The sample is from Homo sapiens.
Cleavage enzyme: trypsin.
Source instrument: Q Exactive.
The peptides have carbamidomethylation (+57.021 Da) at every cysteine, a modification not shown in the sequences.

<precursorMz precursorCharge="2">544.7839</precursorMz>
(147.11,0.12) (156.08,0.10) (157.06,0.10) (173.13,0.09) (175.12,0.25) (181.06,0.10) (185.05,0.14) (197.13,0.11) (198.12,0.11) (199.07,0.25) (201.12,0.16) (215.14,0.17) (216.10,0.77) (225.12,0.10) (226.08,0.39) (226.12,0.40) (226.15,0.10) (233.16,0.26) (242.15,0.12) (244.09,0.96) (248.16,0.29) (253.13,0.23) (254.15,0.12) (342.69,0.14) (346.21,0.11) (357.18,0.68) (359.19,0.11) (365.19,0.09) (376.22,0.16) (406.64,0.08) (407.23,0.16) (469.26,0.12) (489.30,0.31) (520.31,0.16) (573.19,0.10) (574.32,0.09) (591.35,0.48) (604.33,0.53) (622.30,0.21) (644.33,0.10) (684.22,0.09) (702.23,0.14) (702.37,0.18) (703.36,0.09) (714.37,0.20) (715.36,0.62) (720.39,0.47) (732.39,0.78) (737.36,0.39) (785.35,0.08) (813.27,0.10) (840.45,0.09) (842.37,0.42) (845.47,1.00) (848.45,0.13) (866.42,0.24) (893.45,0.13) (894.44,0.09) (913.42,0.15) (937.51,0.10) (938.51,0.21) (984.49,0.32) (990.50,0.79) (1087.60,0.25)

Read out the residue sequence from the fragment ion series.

Precursor (2+) at m/z 544.7839: neutral mass 1087.553 Da.

Beginning at water plus a proton (19.018), read the y ions from the C-terminus:
y1 147.11: +128.09 = K
y2 248.16: +101.05 = T
y3 376.22: +128.06 = Q
y4 489.30: +113.08 = L/I
y5 604.33: +115.03 = D
y6 732.39: +128.06 = Q
y7 845.47: +113.08 = L/I
Going from the last y ion to the whole peptide (MH+): 243.09 = maybe D + Q, or E + N, or G + W; order not shown

b ions read from the N-terminal end; the starting point is a proton (1.007):
b2 244.09: +243.08 = maybe D + Q, or E + N, or G + W; order not shown
b3 357.18: +113.09 = L/I

So far the sequence reads [243.08]LQDLQTK, with masses in place of the unread parts. L is written for L/I.

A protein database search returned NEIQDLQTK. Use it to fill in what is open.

243.08: NE, 243.086 by calculation
Peptide mass: 1087.551 Da (calculated).

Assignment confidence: very strong
Marked peaks: 147.11 y1+ +K | 248.16 y2+ +T | 376.22 y3+ +Q | 489.30 y4+ +L | 604.33 y5+ +D | 732.39 y6+ +Q | 845.47 y7+ +I | 244.09 b2+ +NE | 357.18 b3+ +I | 359.19 y3-NH3+ | 714.37 y6-H2O+ | 715.36 y6-NH3+ | 226.08 b2-H2O+ | 216.10 a2+ | 242.15 IQ internal